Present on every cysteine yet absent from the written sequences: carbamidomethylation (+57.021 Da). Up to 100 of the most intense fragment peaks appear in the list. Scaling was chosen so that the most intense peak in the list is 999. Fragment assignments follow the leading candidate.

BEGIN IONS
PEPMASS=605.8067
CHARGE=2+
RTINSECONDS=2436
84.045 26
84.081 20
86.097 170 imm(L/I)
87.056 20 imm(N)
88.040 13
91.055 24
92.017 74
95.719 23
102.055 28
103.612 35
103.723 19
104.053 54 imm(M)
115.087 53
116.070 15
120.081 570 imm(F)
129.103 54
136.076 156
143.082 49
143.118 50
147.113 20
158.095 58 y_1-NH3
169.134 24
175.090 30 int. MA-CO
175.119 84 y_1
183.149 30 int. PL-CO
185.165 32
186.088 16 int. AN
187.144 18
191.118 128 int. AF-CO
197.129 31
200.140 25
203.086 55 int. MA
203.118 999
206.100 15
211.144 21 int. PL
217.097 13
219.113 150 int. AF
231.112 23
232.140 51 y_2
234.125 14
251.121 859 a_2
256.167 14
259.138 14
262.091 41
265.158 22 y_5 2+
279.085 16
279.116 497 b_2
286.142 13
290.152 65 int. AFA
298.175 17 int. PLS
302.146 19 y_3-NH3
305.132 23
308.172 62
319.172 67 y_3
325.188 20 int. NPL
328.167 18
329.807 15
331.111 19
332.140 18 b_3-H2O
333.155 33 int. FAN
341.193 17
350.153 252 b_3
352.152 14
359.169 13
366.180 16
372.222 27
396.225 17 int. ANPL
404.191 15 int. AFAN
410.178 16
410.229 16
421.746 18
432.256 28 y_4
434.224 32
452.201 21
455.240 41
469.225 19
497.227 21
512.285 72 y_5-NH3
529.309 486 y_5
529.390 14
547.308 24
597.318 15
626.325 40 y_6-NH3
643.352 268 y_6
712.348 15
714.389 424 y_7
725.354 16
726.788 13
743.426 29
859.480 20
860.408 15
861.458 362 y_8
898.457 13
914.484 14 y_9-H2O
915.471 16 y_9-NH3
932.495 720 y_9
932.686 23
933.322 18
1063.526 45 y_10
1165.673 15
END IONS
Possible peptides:
  FMAFANPLSGR (99%)
Molecular formula: C55H83N15O14S | Monoisotopic mass: 1209.5965 Da | Matched intensity: 69% | Cleavages seen: 10 of 10 | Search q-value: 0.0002 | Order not shown by the fragments: none

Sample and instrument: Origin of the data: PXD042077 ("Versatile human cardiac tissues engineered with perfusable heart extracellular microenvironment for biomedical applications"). This sample is of Sus scrofa domesticus origin. Recorded for this sample: material: decellularized heart extracellular matrix hydrogel. Cleavage enzyme: trypsin. Setup: Q Exactive HF, HCD.